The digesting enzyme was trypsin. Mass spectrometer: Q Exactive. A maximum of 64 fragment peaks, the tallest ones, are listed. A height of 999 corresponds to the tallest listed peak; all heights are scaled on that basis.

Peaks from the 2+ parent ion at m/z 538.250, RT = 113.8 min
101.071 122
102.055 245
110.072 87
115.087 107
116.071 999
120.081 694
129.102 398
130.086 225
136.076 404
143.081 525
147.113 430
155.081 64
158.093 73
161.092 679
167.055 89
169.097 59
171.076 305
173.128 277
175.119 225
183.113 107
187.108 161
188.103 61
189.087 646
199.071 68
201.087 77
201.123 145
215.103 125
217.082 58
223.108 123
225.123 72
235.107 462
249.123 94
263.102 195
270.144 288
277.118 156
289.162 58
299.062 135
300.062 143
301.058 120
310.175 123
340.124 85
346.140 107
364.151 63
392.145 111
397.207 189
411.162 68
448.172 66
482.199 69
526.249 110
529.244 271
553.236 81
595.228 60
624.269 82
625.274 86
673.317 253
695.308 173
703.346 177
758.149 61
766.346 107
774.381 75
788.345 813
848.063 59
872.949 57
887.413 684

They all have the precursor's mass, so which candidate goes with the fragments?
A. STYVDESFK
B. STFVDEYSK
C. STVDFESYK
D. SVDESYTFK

Choose C, STVDFESYK.

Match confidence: very strong
Identified fragments: 102.055 = E immonium | 120.081 = F immonium | 129.102 = y1-H2O | 130.086 = y1-NH3 | 136.076 = Y immonium | 147.113 = y1 | 161.092 = a2 | 171.076 = b2-H2O | 173.128 = int. TV-CO | 183.113 = int. TV-H2O | 187.108 = int. VD-CO | 189.087 = b2 | 199.071 = int. ES-H2O | 201.123 = int. TV | 215.103 = int. VD | 217.082 = int. ES | 235.107 = int. DF-CO | 249.123 = int. FE-CO | 263.102 = int. DF | 270.144 = b3-H2O | 277.118 = int. FE | 310.175 = y2 | 346.140 = int. FES-H2O | 364.151 = int. FES | 392.145 = int. DFE | 397.207 = y3 | 526.249 = y4 | 529.244 = precursor-H2O^2 | 673.317 = y5 | 788.345 = y6 | 887.413 = y7